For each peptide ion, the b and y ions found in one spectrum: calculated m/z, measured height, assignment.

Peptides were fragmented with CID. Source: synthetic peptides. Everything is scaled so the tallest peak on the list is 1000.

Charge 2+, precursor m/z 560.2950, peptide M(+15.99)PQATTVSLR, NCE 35
1) 175.1190/89 <y1+>
2) 245.0954/318 <b2+>
3) 288.1792/85 <y5++>
4) 288.2030/85 <y2+>
5) 373.1540/265 <b3+>
6) 374.2216/81 <y7++>
7) 375.2350/909 <y3+>
8) 438.2509/322 <y8++>
9) 444.1911/321 <b4+>
10) 474.3035/434 <y4+>
11) 486.7773/351 <y9++>
12) 545.2388/199 <b5+>
13) 575.3511/551 <y5+>
14) 646.2865/61 <b6+>
15) 676.3988/918 <y6+>
16) 745.3549/79 <b7+>
17) 747.4359/1000 <y7+>
18) 832.3869/28 <b8+>
19) 875.4945/728 <y8+>
20) 945.4710/52 <b9+>
21) 972.5472/274 <y9+>

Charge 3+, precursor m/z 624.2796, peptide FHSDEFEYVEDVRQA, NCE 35
1) 218.1135/43 <y2+>
2) 237.1452/1 <y4++>
3) 244.1004/1 <b4++>
4) 285.1346/18 <b2+>
5) 294.6586/5 <y5++>
6) 308.6217/1 <b5++>
7) 359.1799/56 <y6++>
8) 372.1666/2 <b3+>
9) 374.2146/241 <y3+>
10) 382.1559/1 <b6++>
11) 408.7141/100 <y7++>
12) 446.6772/52 <b7++>
13) 473.2831/135 <y4+>
14) 487.1936/7 <b4+>
15) 490.2458/121 <y8++>
16) 528.2089/427 <b8++>
17) 554.7671/28 <y9++>
18) 577.7431/550 <b9++>
19) 588.3100/375 <y5+>
20) 616.2361/15 <b5+>
21) 628.3013/39 <y10++>
22) 642.2644/299 <b10++>
23) 692.8226/3 <y11++>
24) 699.7779/193 <b11++>
25) 717.3526/581 <y6+>
26) 749.3121/415 <b12++>
27) 750.3361/93 <y12++>
28) 763.3046/32 <b6+>
29) 816.4210/115 <y7+>
30) 827.3626/1000 <b13++>
31) 862.3815/4 <y14++>
32) 891.3919/416 <b14++>
33) 892.3472/289 <b7+>
34) 979.4843/25 <y8+>
35) 1055.4105/220 <b8+>
36) 1108.5270/2 <y9+>
37) 1154.4789/67 <b9+>
38) 1283.5215/2 <b10+>
39) 1398.5485/4 <b11+>
40) 1497.6168/1 <b12+>

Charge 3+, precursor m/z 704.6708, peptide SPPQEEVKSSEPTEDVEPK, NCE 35
1) 244.1656/60 <y2+>
2) 282.1448/7 <b3+>
3) 294.1554/1 <y5++>
4) 373.2082/12 <y3+>
5) 409.2005/6 <y7++>
6) 410.2034/16 <b4+>
7) 457.7269/209 <y8++>
8) 472.2766/94 <y4+>
9) 491.7456/9 <b9++>
10) 522.2482/11 <y9++>
11) 535.2617/12 <b10++>
12) 539.2460/29 <b5+>
13) 565.7642/5 <y10++>
14) 587.3035/32 <y5+>
15) 599.7830/82 <b11++>
16) 609.2802/10 <y11++>
17) 648.3093/17 <b12++>
18) 668.2886/41 <b6+>
19) 673.3277/48 <y12++>
20) 716.3461/30 <y6+>
21) 722.8619/46 <y13++>
22) 763.3545/18 <b14++>
23) 767.3570/125 <b7+>
24) 787.3832/29 <y14++>
25) 817.3938/46 <y7+>
26) 820.8679/66 <b15++>
27) 851.9045/78 <y15++>
28) 870.4022/25 <b16++>
29) 895.4520/25 <b8+>
30) 914.4465/419 <y8+>
31) 915.9338/243 <y16++>
32) 934.9235/136 <b17++>
33) 964.4602/1000 <y17++>
34) 982.4840/15 <b9+>
35) 983.4498/11 <b18++>
36) 1012.9866/6 <y18++>
37) 1043.4891/36 <y9+>
38) 1069.5160/19 <b10+>
39) 1130.5211/23 <y10+>
40) 1198.5586/115 <b11+>
41) 1217.5532/38 <y11+>
42) 1295.6113/1 <b12+>
43) 1345.6482/5 <y12+>
44) 1444.7166/2 <y13+>
45) 1573.7592/1 <y14+>
46) 1702.8018/1 <y15+>

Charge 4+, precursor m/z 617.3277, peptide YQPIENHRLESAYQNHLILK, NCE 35
1) 187.1441/2 <y3++>
2) 246.4938/5 <y6+++>
3) 260.1969/40 <y2+>
4) 289.1800/2 <y7+++>
5) 292.1292/1000 <b2+>
6) 312.2156/3 <y5++>
7) 343.5344/8 <y8+++>
8) 367.2135/4 <y9+++>
9) 369.2371/13 <y6++>
10) 373.2809/29 <y3+>
11) 384.5367/6 <b9+++>
12) 389.1819/18 <b3+>
13) 396.2242/7 <y10+++>
14) 433.2664/6 <y7++>
15) 439.2383/15 <y11+++>
16) 441.7089/3 <b7++>
17) 456.5616/8 <b11+++>
18) 476.9330/10 <y12+++>
19) 486.3650/36 <y4+>
20) 502.2660/39 <b4+>
21) 514.7980/24 <y8++>
22) 519.7594/16 <b8++>
23) 534.5951/32 <b13+++>
24) 576.3015/23 <b9++>
25) 593.8326/41 <y10++>
26) 623.4239/14 <y5+>
27) 631.3086/7 <b5+>
28) 640.8228/17 <b10++>
29) 655.6815/118 <y16+++>
30) 658.3539/13 <y11++>
31) 684.3387/14 <b11++>
32) 693.3762/139 <y17+++>
33) 698.6766/22 <b17+++>
34) 725.7272/220 <y18+++>
35) 736.3713/57 <b18+++>
36) 737.4669/59 <y6+>
37) 768.4133/31 <y19+++>
38) 801.3890/40 <b13++>
39) 861.4759/29 <y14++>
40) 865.4183/23 <b14++>
41) 865.5254/23 <y7+>
42) 882.4105/16 <b7+>
43) 922.4398/3 <b15++>
44) 983.0187/25 <y16++>
45) 990.9692/7 <b16++>
46) 1028.5887/12 <y8+>
47) 1038.5116/1 <b8+>
48) 1047.5112/4 <b17++>
49) 1099.6259/2 <y9+>
50) 1186.6578/9 <y10+>
51) 1280.6382/1 <b10+>
52) 1315.7004/2 <y11+>
53) 1438.7074/1 <b12+>

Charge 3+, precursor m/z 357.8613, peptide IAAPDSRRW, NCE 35
1) 181.1028/1 <y2++>
2) 185.1284/113 <b2+>
3) 205.0972/3 <y1+>
4) 256.1656/75 <b3+>
5) 259.1533/1 <y3++>
6) 302.6693/942 <y4++>
7) 353.2183/1 <b4+>
8) 360.1828/3 <y5++>
9) 361.1983/1 <y2+>
10) 408.7092/106 <y6++>
11) 434.2434/5 <b8++>
12) 444.2278/1000 <y7++>
13) 468.2453/148 <b5+>
14) 479.7463/921 <y8++>
15) 517.2994/1 <y3+>
16) 555.2773/1 <b6+>
17) 604.3314/1 <y4+>
18) 711.3784/1 <b7+>
19) 719.3583/1 <y5+>
20) 816.4111/1 <y6+>

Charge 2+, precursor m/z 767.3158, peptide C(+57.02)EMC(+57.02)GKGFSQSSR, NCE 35
1) 262.1510/198 <y2+>
2) 290.0805/219 <b2+>
3) 349.1830/173 <y3+>
4) 356.1747/56 <y6++>
5) 412.1484/26 <b7++>
6) 421.1210/428 <b3+>
7) 448.7329/43 <y8++>
8) 477.2416/223 <y4+>
9) 477.2436/223 <y9++>
10) 529.1986/68 <b9++>
11) 557.2589/327 <y10++>
12) 564.2736/579 <y5+>
13) 581.1517/174 <b4+>
14) 593.2279/83 <b10++>
15) 622.7792/1000 <y11++>
16) 636.7440/222 <b11++>
17) 638.1731/154 <b5+>
18) 680.2599/46 <b12++>
19) 687.3005/150 <y12++>
20) 711.3420/352 <y6+>
21) 768.3635/5 <y7+>
22) 823.2896/98 <b7+>
23) 896.4584/308 <y8+>
24) 953.4799/891 <y9+>
25) 970.3580/271 <b8+>
26) 1057.3900/114 <b9+>
27) 1113.5106/625 <y10+>
28) 1185.4486/71 <b10+>
29) 1244.5510/234 <y11+>
30) 1272.4806/147 <b11+>
31) 1359.5126/168 <b12+>
32) 1373.5936/22 <y12+>

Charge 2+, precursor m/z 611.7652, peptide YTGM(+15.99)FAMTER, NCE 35
1) 175.1190/21 <y1+>
2) 265.1183/193 <b2+>
3) 304.1471/147 <y5++>
4) 304.1616/147 <y2+>
5) 322.1397/28 <b3+>
6) 377.6812/45 <y6++>
7) 405.2092/340 <y3+>
8) 451.1989/55 <y7++>
9) 469.1751/197 <b4+>
10) 479.7097/132 <y8++>
11) 530.2335/130 <y9++>
12) 536.2497/363 <y4+>
13) 607.2868/236 <y5+>
14) 616.2436/2 <b5+>
15) 687.2807/120 <b6+>
16) 754.3552/585 <y6+>
17) 818.3212/97 <b7+>
18) 901.3906/127 <y7+>
19) 919.3688/23 <b8+>
20) 958.4121/1000 <y8+>
21) 1048.4114/46 <b9+>
22) 1059.4598/113 <y9+>

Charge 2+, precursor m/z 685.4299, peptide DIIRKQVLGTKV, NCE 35
1) 229.1183/17 <b2+>
2) 246.1812/40 <y2+>
3) 342.2024/8 <b3+>
4) 347.2289/14 <y3+>
5) 377.7321/1 <b6++>
6) 404.2504/65 <y4+>
7) 427.2664/3 <b7++>
8) 483.8084/12 <b8++>
9) 498.3035/47 <b4+>
10) 514.8324/17 <y9++>
11) 517.3344/66 <y5+>
12) 562.8430/54 <b10++>
13) 571.3744/53 <y10++>
14) 616.4028/42 <y6+>
15) 626.8904/1000 <b11++>
16) 627.9164/298 <y11++>
17) 744.4614/19 <y7+>
18) 754.4570/68 <b6+>
19) 853.5254/138 <b7+>
20) 872.5564/27 <y8+>
21) 966.6095/259 <b8+>
22) 1023.6309/104 <b9+>
23) 1028.6575/11 <y9+>
24) 1124.6786/84 <b10+>
25) 1141.7416/7 <y10+>
26) 1252.7736/1 <b11+>
27) 1254.8256/1 <y11+>

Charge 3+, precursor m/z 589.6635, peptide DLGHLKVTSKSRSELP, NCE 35
1) 212.1030/1 <b4++>
2) 229.1183/25 <b2+>
3) 229.1547/25 <y2+>
4) 286.1397/6 <b3+>
5) 301.1689/2 <y5++>
6) 332.6925/3 <b6++>
7) 344.6848/6 <y6++>
8) 358.1973/8 <y3+>
9) 382.2267/7 <b7++>
10) 408.7323/5 <y7++>
11) 423.1987/33 <b4+>
12) 445.2293/11 <y4+>
13) 452.2484/17 <y8++>
14) 476.2665/35 <b9++>
15) 536.2827/100 <b5+>
16) 540.3140/73 <b10++>
17) 601.3304/50 <y5+>
18) 616.3539/45 <y11++>
19) 661.8806/20 <b12++>
20) 664.3777/27 <b6+>
21) 672.8959/93 <y12++>
22) 688.3624/89 <y6+>
23) 705.3966/38 <b13++>
24) 741.4254/47 <y13++>
25) 763.4461/73 <b7+>
26) 769.9179/382 <b14++>
27) 769.9361/382 <y14++>
28) 816.4574/22 <y7+>
29) 826.4600/1000 <b15++>
30) 826.4781/1000 <y15++>
31) 864.4938/13 <b8+>
32) 903.4894/22 <y8+>
33) 951.5258/14 <b9+>
34) 1004.5371/10 <y9+>
35) 1079.6207/2 <b10+>
36) 1103.6055/4 <y10+>
37) 1166.6528/1 <b11+>
38) 1231.7004/3 <y11+>
39) 1344.7845/1 <y12+>
40) 1409.7859/1 <b13+>

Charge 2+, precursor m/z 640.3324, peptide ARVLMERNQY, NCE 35
1) 182.0812/9 <y1+>
2) 228.1455/153 <b2+>
3) 286.1729/14 <b5++>
4) 310.1397/265 <y2+>
5) 327.2139/100 <b3+>
6) 350.6942/8 <b6++>
7) 355.1668/10 <y5++>
8) 420.6871/27 <y6++>
9) 424.1827/54 <y3+>
10) 428.7447/412 <b7++>
11) 440.2980/277 <b4+>
12) 477.2291/254 <y7++>
13) 485.7662/601 <b8++>
14) 526.7633/43 <y8++>
15) 549.7955/1000 <b9++>
16) 571.3384/439 <b5+>
17) 580.2838/691 <y4+>
18) 604.8138/84 <y9++>
19) 700.3810/831 <b6+>
20) 709.3264/278 <y5+>
21) 840.3669/590 <y6+>
22) 856.4822/83 <b7+>
23) 953.4509/709 <y7+>
24) 970.5251/29 <b8+>
25) 1052.5193/695 <y8+>
26) 1098.5836/17 <b9+>

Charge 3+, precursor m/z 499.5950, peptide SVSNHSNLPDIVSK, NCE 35
1) 147.1128/1 <y1+>
2) 187.1077/76 <b2+>
3) 234.1448/5 <y2+>
4) 263.1244/1 <b5++>
5) 274.1397/2 <b3+>
6) 329.6921/145 <y6++>
7) 333.2133/4 <y3+>
8) 363.6619/7 <b7++>
9) 386.2342/14 <y7++>
10) 420.2039/123 <b8++>
11) 443.2556/2 <y8++>
12) 446.2973/8 <y4+>
13) 468.7303/9 <b9++>
14) 486.7717/2 <y9++>
15) 525.2416/3 <b5+>
16) 555.3011/11 <y10++>
17) 561.3243/13 <y5+>
18) 582.7858/4 <b11++>
19) 612.2736/18 <b6+>
20) 612.3226/18 <y11++>
21) 655.8386/1000 <y12++>
22) 658.3770/280 <y6+>
23) 675.8361/4 <b13++>
24) 705.3728/8 <y13++>
25) 726.3165/15 <b7+>
26) 771.4611/11 <y7+>
27) 839.4006/45 <b8+>
28) 885.5040/3 <y8+>
29) 972.5360/1 <y9+>
30) 1164.5643/1 <b11+>

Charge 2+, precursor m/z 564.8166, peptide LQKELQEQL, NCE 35
1) 242.1499/446 <b2+>
2) 250.1474/1 <b4++>
3) 260.1605/92 <y2+>
4) 370.2449/116 <b3+>
5) 389.2031/138 <y3+>
6) 435.2400/58 <b7++>
7) 444.2453/173 <y7++>
8) 499.2693/1000 <b8++>
9) 499.2875/1000 <b4+>
10) 508.2746/146 <y8++>
11) 517.2617/241 <y4+>
12) 612.3715/348 <b5+>
13) 630.3457/77 <y5+>
14) 740.4301/453 <b6+>
15) 759.3883/214 <y6+>
16) 869.4727/306 <b7+>
17) 887.4833/673 <y7+>
18) 997.5313/36 <b8+>
19) 1015.5419/23 <y8+>

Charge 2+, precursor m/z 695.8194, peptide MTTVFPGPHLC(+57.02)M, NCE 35
1) 233.0954/17 <b2+>
2) 310.0890/6 <y2+>
3) 334.1431/15 <b3+>
4) 406.1831/11 <y7++>
5) 423.1730/17 <y3+>
6) 433.2115/88 <b4+>
7) 479.7173/58 <y8++>
8) 529.2515/9 <y9++>
9) 541.2786/11 <b10++>
10) 560.2319/20 <y4+>
11) 579.7754/59 <y10++>
12) 580.2800/198 <b5+>
13) 621.2939/77 <b11++>
14) 630.2992/55 <y11++>
15) 657.2847/62 <y5+>
16) 677.3327/665 <b6+>
17) 714.3062/66 <y6+>
18) 734.3542/23 <b7+>
19) 811.3589/1000 <y7+>
20) 831.4069/21 <b8+>
21) 958.4274/549 <y8+>
22) 968.4658/32 <b9+>
23) 1057.4957/61 <y9+>
24) 1081.5499/15 <b10+>
25) 1158.5435/84 <y10+>
26) 1241.5806/3 <b11+>
27) 1259.5912/12 <y11+>

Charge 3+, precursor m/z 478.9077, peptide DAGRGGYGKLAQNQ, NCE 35
1) 147.0764/93 <y1+>
2) 187.0713/127 <b2+>
3) 200.6006/9 <b4++>
4) 229.1113/26 <b5++>
5) 244.0928/155 <b3+>
6) 257.6221/8 <b6++>
7) 261.1194/251 <y2+>
8) 351.2007/5 <y6++>
9) 389.1779/154 <y3+>
10) 400.1939/26 <b4+>
11) 457.2154/22 <b5+>
12) 460.2150/68 <y4+>
13) 514.2368/43 <b6+>
14) 518.2645/5 <y10++>
15) 573.2991/61 <y5+>
16) 587.8018/1000 <b12++>
17) 596.3151/30 <y11++>
18) 624.8258/272 <y12++>
19) 644.8233/750 <b13++>
20) 660.3444/14 <y13++>
21) 677.3002/101 <b7+>
22) 701.3940/23 <y6+>
23) 734.3217/53 <b8+>
24) 758.4155/32 <y7+>
25) 862.4166/10 <b9+>
26) 921.4789/1 <y8+>
27) 975.5007/1 <b10+>
28) 978.5003/1 <y9+>
29) 1035.5217/1 <y10+>
30) 1046.5377/1 <b11+>